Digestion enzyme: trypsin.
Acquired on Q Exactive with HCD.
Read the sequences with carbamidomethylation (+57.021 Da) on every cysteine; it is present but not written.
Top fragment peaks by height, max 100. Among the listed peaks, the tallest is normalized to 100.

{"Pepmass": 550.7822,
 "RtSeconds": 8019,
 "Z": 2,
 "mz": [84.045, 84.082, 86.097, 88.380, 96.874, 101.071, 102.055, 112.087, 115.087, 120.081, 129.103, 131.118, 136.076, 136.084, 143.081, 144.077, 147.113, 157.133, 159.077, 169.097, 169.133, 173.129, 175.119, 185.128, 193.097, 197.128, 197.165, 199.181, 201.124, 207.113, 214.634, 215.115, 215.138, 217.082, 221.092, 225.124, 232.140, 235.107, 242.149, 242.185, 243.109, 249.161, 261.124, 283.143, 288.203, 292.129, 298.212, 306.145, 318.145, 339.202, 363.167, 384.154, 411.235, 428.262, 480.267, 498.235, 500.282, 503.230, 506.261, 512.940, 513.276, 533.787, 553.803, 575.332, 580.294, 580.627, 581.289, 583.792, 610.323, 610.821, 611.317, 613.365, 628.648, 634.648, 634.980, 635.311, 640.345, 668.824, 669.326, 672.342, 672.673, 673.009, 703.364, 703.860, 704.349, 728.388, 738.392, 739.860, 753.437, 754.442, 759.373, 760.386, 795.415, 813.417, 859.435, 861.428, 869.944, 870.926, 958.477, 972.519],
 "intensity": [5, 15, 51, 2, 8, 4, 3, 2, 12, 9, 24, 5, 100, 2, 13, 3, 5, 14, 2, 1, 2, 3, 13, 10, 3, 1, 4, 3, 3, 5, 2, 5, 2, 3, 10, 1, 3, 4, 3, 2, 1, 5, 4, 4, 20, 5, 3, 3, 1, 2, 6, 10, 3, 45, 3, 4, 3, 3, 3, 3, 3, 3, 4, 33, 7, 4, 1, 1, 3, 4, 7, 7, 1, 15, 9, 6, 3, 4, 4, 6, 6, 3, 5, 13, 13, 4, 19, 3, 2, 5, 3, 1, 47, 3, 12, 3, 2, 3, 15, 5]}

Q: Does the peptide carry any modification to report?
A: No, there is none to report.

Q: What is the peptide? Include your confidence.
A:
#1 AAYGYFPVGR | 0.99

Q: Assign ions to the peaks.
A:
ion	m/z
Imm-R-NH3	112.087
a2	115.087
Imm-F	120.081
Imm-Y	136.076
b2	143.081
int(PV-CO)	169.133
y1	175.119
int(YG-CO)	193.097
int(PV)	197.128
int(AY-CO)	207.113
y2-NH3	215.115
int(YG)	221.092
y2	232.140
int(AY)	235.107
int(AYG)	292.129
b3	306.145
b4	363.167
int(YGY)	384.154
y4-NH3	411.235
y4	428.262
y5	575.332
y6	738.392
y7	795.415
y8	958.477
Further peaks fit a co-eluting peptide: KIMDLPDLR (2+, m/z 550.81): b2 242.185, y2 288.203, y4 500.282, y5 613.365, b7 813.417, y7 859.435, y8 972.519